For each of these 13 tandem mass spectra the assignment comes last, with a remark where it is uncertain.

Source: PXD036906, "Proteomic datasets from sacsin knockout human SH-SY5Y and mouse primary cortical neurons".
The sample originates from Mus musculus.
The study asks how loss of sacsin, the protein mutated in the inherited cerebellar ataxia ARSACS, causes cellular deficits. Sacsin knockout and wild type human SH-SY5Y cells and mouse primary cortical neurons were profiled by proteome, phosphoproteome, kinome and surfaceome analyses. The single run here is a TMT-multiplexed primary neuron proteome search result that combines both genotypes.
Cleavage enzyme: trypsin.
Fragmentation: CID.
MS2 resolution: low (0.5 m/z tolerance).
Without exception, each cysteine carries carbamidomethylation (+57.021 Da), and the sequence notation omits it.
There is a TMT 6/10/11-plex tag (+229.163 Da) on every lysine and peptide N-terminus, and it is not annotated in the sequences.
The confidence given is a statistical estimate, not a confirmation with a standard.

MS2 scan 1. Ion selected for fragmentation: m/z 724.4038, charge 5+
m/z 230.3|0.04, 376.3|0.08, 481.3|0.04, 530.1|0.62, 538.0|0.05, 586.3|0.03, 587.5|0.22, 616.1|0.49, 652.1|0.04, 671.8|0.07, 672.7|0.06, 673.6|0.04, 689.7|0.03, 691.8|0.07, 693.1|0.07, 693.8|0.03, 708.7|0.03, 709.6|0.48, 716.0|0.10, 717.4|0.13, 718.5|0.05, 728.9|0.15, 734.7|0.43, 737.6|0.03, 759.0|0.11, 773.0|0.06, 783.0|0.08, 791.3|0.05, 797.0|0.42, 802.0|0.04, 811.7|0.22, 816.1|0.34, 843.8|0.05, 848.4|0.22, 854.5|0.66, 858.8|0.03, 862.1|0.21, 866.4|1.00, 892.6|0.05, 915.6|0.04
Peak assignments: 376.3 [y1+], 717.4 [y4+], 538.0 [y5++], 616.1 [y7++], 737.6 [y9++], 802.0 [y10++], 858.8 [y11++], 734.7 [y13+++], 854.5 [y16+++], 586.3 [b3+], 530.1 [b5++], 652.1 [b7++], 709.6 [b8++], 716.0 [b12+++], 797.0 [b14+++], 587.5 [b6++ or y6++], 816.1 [y15+++ or b15+++], 718.5 [y4+ isotope]
Call: QVEKN(+0.98)DEDQKIEQDGVKPEDK [85%]
Molecular formula: C142[13C]20H266N33[15N]5O53
Theoretical neutral mass: 3616.9810 Da
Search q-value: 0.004
Precursor neutral mass: 3616.983 Da

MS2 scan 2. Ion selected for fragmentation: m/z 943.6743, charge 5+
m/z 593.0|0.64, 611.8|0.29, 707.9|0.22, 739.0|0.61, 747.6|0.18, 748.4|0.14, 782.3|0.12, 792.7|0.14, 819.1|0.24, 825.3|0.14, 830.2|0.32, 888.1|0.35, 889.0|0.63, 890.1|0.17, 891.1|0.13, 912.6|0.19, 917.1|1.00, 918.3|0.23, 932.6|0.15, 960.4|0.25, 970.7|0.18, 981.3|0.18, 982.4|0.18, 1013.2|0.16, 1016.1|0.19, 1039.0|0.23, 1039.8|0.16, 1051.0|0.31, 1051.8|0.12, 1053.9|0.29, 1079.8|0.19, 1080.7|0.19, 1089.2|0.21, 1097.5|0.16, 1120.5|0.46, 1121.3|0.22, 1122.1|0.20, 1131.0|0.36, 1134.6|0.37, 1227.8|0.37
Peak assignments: 707.9 [y10++], 917.1 [y14++], 1039.0 [y16++], 1120.5 [y17++], 1227.8 [y19++], 932.6 [y22+++], 1013.2 [y24+++], 1051.0 [y25+++], 1134.6 [y27+++], 1131.0 [b18++]
Call: VVLLSNTQTQYSIEIQNVDVYDEGPYTCSVQTDNHPK with an M+1 precursor [85%]
Molecular formula: C200[13C]8H324N50[15N]2O70S
Theoretical neutral mass: 4712.3322 Da
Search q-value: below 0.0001
Precursor neutral mass: 4713.335 Da (M+1 peak)

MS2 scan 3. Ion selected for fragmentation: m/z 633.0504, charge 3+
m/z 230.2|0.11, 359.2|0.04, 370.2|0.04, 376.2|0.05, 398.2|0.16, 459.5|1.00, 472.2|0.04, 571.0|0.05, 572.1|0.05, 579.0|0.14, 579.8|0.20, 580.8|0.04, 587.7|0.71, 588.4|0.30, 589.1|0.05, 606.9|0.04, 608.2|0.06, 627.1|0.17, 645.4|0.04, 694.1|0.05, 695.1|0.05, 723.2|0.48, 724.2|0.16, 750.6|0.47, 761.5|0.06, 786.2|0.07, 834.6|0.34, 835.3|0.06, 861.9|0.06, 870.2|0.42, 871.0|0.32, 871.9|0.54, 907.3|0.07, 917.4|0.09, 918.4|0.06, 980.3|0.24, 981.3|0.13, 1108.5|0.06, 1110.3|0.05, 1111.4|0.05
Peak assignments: 376.2 [y1+], 917.4 [y4+], 459.5 [y4++], 587.7 [y6++], 645.4 [y7++], 750.6 [y9++], 786.2 [y10++], 398.2 [b2+], 608.2 [b4+], 723.2 [b5+], 980.3 [b7+], 761.5 [b10++], 359.2 [y1-NH3+], 370.2 [a2+], 579.0 [y6-H2O++ or y6-NH3++], 627.1 [precursor-H2O+++], 724.2 [b5+ isotope], 918.4 [y4+ isotope], 981.3 [b7+ isotope]
Call: PAPIDQEPSKK [99%]
Molecular formula: C77[13C]12H148N17[15N]3O24
Theoretical neutral mass: 1896.1289 Da
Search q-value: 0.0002
Precursor neutral mass: 1896.129 Da

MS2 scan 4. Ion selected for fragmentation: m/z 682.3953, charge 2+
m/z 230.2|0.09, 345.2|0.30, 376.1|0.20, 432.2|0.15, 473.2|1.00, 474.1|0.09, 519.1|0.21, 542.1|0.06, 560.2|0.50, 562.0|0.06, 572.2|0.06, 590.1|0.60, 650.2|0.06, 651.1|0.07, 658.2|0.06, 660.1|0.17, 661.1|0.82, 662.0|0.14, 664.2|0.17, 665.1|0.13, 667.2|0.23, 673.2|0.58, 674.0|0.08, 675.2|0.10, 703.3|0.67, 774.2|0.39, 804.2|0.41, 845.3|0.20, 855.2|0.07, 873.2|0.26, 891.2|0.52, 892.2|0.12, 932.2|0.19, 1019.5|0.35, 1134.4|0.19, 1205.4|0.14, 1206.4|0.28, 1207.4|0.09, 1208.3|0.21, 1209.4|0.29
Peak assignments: 376.1 [y1+], 473.2 [y2+], 560.2 [y3+], 661.1 [y4+], 774.2 [y5+], 845.3 [y6+], 932.2 [y7+], 1019.5 [y8+], 345.2 [b1+], 432.2 [b2+], 519.1 [b3+], 590.1 [b4+], 703.3 [b5+], 804.2 [b6+], 891.2 [b7+], 542.1 [y3-H2O+], 572.2 [b4-H2O+], 873.2 [b7-H2O+], 562.0 [a4+], 675.2 [a5+], 673.2 [precursor-H2O++], 474.1 [y2+ isotope], 662.0 [y4+ isotope], 892.2 [b7+ isotope]
Call: N(+0.98)SSAITSPK [99%]
Molecular formula: C53[13C]8H104N12[15N]2O20
Theoretical neutral mass: 1362.7760 Da
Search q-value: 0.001
Precursor neutral mass: 1362.776 Da

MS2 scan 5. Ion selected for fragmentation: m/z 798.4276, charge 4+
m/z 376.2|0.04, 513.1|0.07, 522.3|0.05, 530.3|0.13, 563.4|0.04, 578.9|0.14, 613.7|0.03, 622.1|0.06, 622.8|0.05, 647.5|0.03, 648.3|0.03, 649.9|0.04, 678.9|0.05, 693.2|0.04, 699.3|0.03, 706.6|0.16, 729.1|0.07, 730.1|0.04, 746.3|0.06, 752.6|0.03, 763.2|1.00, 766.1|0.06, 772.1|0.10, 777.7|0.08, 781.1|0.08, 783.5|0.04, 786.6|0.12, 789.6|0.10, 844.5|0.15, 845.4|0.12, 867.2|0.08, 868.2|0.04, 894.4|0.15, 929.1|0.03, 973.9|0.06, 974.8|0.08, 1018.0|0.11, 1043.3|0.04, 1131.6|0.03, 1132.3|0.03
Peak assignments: 376.2 [y1+], 699.3 [y3+], 530.3 [y12+++], 844.5 [y13++], 894.4 [y14++], 973.9 [y15++], 1018.0 [y16++], 1131.6 [y18++], 578.9 [b9++], 783.5 [y4-NH3+]
Call: VAEGQTLDLSCVVPGQAHAQVTWHK with an M+1 precursor [90%]
Molecular formula: C135[13C]8H227N37[15N]2O41S
Theoretical neutral mass: 3188.6806 Da
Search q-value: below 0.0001
Precursor neutral mass: 3189.681 Da (M+1 peak)

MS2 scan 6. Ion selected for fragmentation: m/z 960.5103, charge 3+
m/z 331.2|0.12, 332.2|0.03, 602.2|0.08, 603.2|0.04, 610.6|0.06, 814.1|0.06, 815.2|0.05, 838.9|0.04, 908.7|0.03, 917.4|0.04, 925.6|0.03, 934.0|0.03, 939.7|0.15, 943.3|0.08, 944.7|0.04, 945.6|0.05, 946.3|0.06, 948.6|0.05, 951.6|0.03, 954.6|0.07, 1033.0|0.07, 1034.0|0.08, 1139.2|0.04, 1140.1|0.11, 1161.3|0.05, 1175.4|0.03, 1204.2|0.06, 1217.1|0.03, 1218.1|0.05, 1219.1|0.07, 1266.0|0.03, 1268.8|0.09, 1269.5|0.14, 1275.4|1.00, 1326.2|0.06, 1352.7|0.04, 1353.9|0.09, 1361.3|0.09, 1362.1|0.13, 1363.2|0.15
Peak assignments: 331.2 [y3+], 1033.0 [y16++], 1139.2 [y18++], 1218.1 [y20++], 1268.8 [y21++], 945.6 [b7+], 1217.1 [b18++], 1352.7 [b21++]
Call: ITSAPDMEEILTESESKLDGVR with an M+1 precursor [90%]
Molecular formula: C117[13C]8H210N28[15N]2O44S
Theoretical neutral mass: 2877.5047 Da
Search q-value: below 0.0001
Precursor neutral mass: 2878.509 Da (M+1 peak)

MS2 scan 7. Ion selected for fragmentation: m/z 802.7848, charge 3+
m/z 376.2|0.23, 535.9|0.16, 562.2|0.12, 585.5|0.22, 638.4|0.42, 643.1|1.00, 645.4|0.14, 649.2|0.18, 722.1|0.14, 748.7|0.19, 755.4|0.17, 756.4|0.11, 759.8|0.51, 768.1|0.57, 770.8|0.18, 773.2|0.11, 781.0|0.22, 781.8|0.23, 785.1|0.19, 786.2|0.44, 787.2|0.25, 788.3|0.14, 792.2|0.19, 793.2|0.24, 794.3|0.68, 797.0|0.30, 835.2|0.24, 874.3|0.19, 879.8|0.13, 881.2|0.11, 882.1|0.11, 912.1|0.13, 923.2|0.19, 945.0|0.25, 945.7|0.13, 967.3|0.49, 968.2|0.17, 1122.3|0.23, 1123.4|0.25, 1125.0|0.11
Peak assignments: 376.2 [y1+], 562.2 [y2+], 649.2 [y3+], 835.2 [y4+], 1122.3 [y7+], 535.9 [b5++], 585.5 [b6++], 643.1 [b7++], 722.1 [b9++], 786.2 [b10++], 879.8 [b11++], 923.2 [b12++], 797.0 [precursor-H2O+++]
Call: KLQNQVN(+0.98)GTEWSWK [95%]
Molecular formula: C101[13C]12H175N24[15N]3O30
Theoretical neutral mass: 2405.3312 Da
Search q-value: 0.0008
Precursor neutral mass: 2405.333 Da

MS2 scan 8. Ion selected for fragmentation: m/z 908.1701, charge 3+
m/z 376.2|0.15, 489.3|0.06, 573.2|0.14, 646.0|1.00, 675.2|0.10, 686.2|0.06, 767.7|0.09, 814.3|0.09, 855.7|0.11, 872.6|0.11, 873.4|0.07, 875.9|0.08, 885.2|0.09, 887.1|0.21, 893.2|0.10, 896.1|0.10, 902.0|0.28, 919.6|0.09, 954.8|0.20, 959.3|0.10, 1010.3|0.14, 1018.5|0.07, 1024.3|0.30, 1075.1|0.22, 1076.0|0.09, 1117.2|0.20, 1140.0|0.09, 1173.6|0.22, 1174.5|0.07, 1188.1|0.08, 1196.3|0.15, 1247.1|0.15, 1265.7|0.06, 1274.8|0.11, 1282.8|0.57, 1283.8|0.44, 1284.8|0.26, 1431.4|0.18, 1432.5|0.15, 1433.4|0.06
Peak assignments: 376.2 [y1+], 489.3 [y2+], 675.2 [y3+], 646.0 [y6++], 767.7 [y8++], 875.9 [y10++], 954.8 [y12++], 1018.5 [y13++], 1075.1 [y14++], 1140.0 [y15++], 1196.3 [y16++], 573.2 [b3+], 686.2 [b4+], 814.3 [b5+], 885.2 [b6+], 1431.4 [b11+], 959.3 [b13++], 1024.3 [b14++], 1117.2 [b15++], 1173.6 [b16++], 902.0 [precursor-H2O+++], 1432.5 [b11+ isotope]
Call: TLELQASSEQDKEEWIK with an M+1 precursor [99%]
Molecular formula: C112[13C]12H200N25[15N]3O39
Theoretical neutral mass: 2720.4841 Da
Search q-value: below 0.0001
Precursor neutral mass: 2721.488 Da (M+1 peak)

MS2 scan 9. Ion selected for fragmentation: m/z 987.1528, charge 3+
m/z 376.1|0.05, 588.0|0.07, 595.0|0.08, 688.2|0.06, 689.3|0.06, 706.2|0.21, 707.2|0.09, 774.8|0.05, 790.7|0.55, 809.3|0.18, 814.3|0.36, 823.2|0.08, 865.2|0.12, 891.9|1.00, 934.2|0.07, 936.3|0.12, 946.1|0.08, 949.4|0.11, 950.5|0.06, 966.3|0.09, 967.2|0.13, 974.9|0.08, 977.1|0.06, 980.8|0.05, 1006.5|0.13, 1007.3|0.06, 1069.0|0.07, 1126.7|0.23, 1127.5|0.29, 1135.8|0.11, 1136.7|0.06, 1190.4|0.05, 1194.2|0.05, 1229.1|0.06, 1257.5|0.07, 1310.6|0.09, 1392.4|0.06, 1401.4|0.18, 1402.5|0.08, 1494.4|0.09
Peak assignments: 376.1 [y1+], 706.2 [y4+], 1135.8 [y17++], 1127.5 [b8+], 1069.0 [b16++], 809.3 [y11++ or b12++], 865.2 [y12++ or b13++], 1126.7 [b17++ or y17-H2O++], 707.2 [y4+ isotope]
Call: SEIEGRPETIFQLCCSDSENK with an M+2 precursor [60%]
Precursor neutral mass: 2958.437 Da (M+2 peak)

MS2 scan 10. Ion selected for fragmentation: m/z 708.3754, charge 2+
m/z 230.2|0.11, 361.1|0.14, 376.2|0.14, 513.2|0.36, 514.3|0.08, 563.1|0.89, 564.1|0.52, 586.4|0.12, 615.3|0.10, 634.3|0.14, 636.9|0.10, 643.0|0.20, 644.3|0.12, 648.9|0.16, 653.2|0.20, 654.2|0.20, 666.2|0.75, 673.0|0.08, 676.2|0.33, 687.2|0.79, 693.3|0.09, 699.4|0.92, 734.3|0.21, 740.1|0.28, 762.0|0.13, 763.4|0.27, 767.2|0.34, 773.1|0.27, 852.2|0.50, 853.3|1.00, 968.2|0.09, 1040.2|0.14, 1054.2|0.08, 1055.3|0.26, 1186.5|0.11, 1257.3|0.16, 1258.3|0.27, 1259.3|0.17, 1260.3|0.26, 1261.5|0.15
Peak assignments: 376.2 [y1+], 653.2 [y4+], 852.2 [y6+], 1054.2 [y8+], 361.1 [b1+], 563.1 [b3+], 634.3 [b4+], 762.0 [b5+]
Call: MSDAQGGYK with an M+1 precursor [95%]
Molecular formula: C55[13C]8H101N13[15N]2O19S
Theoretical neutral mass: 1413.7328 Da
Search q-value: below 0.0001
Precursor neutral mass: 1414.736 Da (M+1 peak)

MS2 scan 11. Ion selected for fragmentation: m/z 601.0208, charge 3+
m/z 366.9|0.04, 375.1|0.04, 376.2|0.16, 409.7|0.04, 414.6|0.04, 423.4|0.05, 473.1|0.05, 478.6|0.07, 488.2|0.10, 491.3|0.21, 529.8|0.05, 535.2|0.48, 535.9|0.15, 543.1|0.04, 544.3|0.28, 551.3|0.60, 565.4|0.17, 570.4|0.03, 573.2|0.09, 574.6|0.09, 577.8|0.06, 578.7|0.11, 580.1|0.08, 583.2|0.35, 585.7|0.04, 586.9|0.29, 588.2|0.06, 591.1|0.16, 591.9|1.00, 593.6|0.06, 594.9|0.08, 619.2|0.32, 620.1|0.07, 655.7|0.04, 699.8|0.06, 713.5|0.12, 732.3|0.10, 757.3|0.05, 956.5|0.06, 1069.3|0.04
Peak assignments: 376.2 [y1+], 491.3 [y2+], 619.2 [y3+], 732.3 [y4+], 366.9 [y4++], 423.4 [y5++], 757.3 [b5+], 414.6 [b6++], 956.5 [b7+], 535.2 [b8++], 591.9 [b9++], 655.7 [b10++], 713.5 [b11++], 473.1 [y2-H2O+], 570.4 [y8-H2O++], 594.9 [precursor-H2O+++], 620.1 [y3+ isotope]
Call: DN(+0.98)ALLAQLIQDK [90%] or DNALLAQ(+0.98)LIQDK [5%]
Molecular formula: C74[13C]8H139N17[15N]2O25
Theoretical neutral mass: 1800.0399 Da
Precursor neutral mass: 1800.041 Da

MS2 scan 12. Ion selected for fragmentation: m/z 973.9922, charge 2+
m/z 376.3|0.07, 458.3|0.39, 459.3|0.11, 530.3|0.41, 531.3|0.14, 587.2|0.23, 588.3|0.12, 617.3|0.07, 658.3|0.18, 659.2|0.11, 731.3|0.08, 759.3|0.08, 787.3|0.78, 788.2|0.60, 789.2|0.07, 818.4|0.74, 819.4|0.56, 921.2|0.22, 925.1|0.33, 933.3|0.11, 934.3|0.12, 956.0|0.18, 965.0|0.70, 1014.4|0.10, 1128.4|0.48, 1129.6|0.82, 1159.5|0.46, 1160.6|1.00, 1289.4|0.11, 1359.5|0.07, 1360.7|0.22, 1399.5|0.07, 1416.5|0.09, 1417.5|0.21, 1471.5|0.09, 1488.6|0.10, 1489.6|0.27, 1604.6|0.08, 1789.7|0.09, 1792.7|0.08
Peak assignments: 376.3 [y1+], 530.3 [y3+], 617.3 [y4+], 731.3 [y6+], 818.4 [y7+], 933.3 [y8+], 1159.5 [y10+], 1359.5 [y12+], 1488.6 [y13+], 458.3 [b2+], 587.2 [b3+], 658.3 [b4+], 787.3 [b5+], 1128.4 [b8+], 1416.5 [b12+], 1471.5 [y13-NH3+], 1399.5 [b12-NH3+], 759.3 [a5+], 459.3 [b2+ isotope], 531.3 [y3+ isotope], 588.3 [b3+ isotope]
Call: LDEAEPEDSGGSPGK with an M+1 precursor [99%]
Molecular formula: C76[13C]8H134N18[15N]2O32
Theoretical neutral mass: 1944.9682 Da
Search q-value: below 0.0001
Precursor neutral mass: 1945.970 Da (M+1 peak)

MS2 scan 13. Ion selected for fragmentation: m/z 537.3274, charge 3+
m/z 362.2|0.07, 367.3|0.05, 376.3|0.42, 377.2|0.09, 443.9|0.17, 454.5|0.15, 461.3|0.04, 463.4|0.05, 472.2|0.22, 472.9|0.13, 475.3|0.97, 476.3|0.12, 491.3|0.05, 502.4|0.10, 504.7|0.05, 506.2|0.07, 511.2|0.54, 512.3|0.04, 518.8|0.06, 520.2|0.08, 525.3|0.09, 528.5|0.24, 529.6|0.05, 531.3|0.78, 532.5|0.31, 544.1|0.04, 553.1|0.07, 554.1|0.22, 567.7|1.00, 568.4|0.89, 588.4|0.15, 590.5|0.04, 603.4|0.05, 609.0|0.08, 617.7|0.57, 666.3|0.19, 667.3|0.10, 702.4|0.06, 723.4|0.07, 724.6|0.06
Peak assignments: 376.3 [y1+], 475.3 [y2+], 588.4 [y3+], 702.4 [y4+], 443.9 [y6++], 472.2 [y7++], 367.3 [b1+], 666.3 [b3+], 723.4 [b4+], 362.2 [b4++], 454.5 [b6++], 511.2 [b7++], 567.7 [b8++], 617.7 [b9++], 502.4 [b7-H2O++], 525.3 [a2+], 531.3 [precursor-H2O+++], 377.2 [y1+ isotope], 476.3 [y2+ isotope], 667.3 [b3+ isotope]
Call: HWLGPSNLVK with an M+1 precursor [99%]
Molecular formula: C70[13C]8H123N17[15N]2O17
Theoretical neutral mass: 1607.9553 Da
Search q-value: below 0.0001
Precursor neutral mass: 1608.960 Da (M+1 peak)